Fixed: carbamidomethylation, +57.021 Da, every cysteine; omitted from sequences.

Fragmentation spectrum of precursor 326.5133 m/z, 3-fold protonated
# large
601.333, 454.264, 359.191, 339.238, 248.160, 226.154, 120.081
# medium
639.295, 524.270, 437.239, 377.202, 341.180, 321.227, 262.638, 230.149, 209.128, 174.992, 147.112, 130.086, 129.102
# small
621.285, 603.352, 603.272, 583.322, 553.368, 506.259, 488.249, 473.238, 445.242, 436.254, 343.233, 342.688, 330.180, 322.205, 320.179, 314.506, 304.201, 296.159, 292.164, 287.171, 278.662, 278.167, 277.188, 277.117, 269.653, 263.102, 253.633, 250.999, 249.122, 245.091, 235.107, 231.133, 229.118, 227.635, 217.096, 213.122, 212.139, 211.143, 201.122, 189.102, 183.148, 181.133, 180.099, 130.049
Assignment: KPLDFETK
Posterior probability: 0.99
Molecular formula: C45H72N10O14 | Neutral mass: 976.518 Da
Peaks accounted for: 147.11: y1+, 248.16: y2+, 377.20: y3+, 189.10: y3++, 524.27: y4+, 262.64: y4++, 639.30: y5+, 226.15: b2+, 339.24: b3+, 454.26: b4+, 227.64: b4++, 601.33: b5+, 129.10: y1-H2O+, 130.09: y1-NH3+, 230.15: y2-H2O+, 231.13: y2-NH3+, 359.19: y3-H2O+, 180.10: y3-H2O++, 506.26: y4-H2O+, 253.63: y4-H2O++, 621.29: y5-H2O+, 209.13: b2-NH3+, 321.23: b3-H2O+, 436.25: b4-H2O+, 437.24: b4-NH3+, 583.32: b5-H2O+, 292.16: b5-H2O++, 183.15: PL-CO internal, 201.12: LD-CO internal, 211.14: PL internal, 229.12: LD internal, 235.11: DF-CO internal, 249.12: FE-CO internal, 263.10: DF internal, 277.12: FE internal, 473.24: PLDF internal, 120.08: imm(F)

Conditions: The sample analysed here came from Homo sapiens. Digestion enzyme: trypsin. Ions fragmented via HCD.